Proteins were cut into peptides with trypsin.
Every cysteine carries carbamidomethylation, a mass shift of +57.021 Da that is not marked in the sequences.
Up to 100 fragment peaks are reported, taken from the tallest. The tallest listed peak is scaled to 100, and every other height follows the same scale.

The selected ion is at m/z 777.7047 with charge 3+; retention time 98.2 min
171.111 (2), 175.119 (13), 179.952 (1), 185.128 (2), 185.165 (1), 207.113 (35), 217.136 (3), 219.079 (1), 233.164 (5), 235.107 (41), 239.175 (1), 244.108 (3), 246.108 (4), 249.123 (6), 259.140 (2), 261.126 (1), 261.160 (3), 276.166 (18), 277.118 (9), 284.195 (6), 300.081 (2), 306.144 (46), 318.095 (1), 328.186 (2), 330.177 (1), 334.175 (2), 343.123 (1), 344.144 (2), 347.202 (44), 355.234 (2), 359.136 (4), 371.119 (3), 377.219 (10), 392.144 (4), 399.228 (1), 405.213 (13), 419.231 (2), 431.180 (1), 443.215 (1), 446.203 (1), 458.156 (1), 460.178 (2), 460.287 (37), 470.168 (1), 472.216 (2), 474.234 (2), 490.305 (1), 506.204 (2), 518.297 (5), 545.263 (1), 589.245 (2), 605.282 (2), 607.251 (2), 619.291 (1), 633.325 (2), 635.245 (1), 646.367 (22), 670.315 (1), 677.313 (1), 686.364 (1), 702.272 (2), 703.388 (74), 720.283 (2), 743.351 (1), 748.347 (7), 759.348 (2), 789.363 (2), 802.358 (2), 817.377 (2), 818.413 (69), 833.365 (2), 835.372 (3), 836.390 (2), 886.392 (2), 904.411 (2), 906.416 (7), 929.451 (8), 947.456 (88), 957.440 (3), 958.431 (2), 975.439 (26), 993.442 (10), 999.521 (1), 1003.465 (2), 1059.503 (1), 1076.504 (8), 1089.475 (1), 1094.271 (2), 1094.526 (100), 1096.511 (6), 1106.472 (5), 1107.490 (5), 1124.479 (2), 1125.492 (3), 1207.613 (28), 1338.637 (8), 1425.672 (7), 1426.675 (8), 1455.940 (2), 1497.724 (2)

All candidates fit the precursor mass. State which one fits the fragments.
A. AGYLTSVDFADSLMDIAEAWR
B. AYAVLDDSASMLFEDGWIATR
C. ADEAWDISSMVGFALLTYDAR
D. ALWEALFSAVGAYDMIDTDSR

Choice B, AYAVLDDSASMLFEDGWIATR. Counting the matched b and y ions gives 2 for A, 23 for B, 1 for C and 2 for D.

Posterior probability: 99%
Peaks accounted for: 171.111 [int AV], 175.119 [y1+], 185.128 [int IA], 207.113 [a2+], 219.079 [int SM], 233.164 [int LF-CO], 235.107 [b2+], 244.108 [int GW], 246.108 [int SAS], 249.123 [int FE-CO], 259.140 [y2-NH3+], 261.160 [int LF], 276.166 [y2+], 277.118 [int FE], 284.195 [int AVL], 300.081 [int DDS-H2O], 306.144 [b3+], 318.095 [int DDS], 328.186 [int VLD], 330.177 [y3-NH3+], 334.175 [int YAV], 344.144 [int LDD], 347.202 [y3+], 359.136 [int DGW], 377.219 [a4+], 392.144 [int FED], 405.213 [b4+], 431.180 [int LDDS], 443.215 [int VLDD], 460.287 [y4+], 472.216 [int DGWI], 474.234 [y8++], 490.305 [a5+], 518.297 [b5+], 633.325 [b6+], 646.367 [y5+], 686.364 [y6-NH3+], 703.388 [y6+], 748.347 [b7+], 817.377 [b8-H2O+], 818.413 [y7+], 835.372 [b8+], 906.416 [b9+], 929.451 [y8-H2O+], 947.456 [y8+], 975.439 [b10-H2O+], 993.442 [b10+], 1076.504 [y9-H2O+], 1094.526 [y9+], 1106.472 [b11-H2O+], 1124.479 [b11+], 1125.492 [b11+ 13C], 1207.613 [y10+], 1338.637 [y11+], 1425.672 [y12+], 1426.675 [y12+ 13C]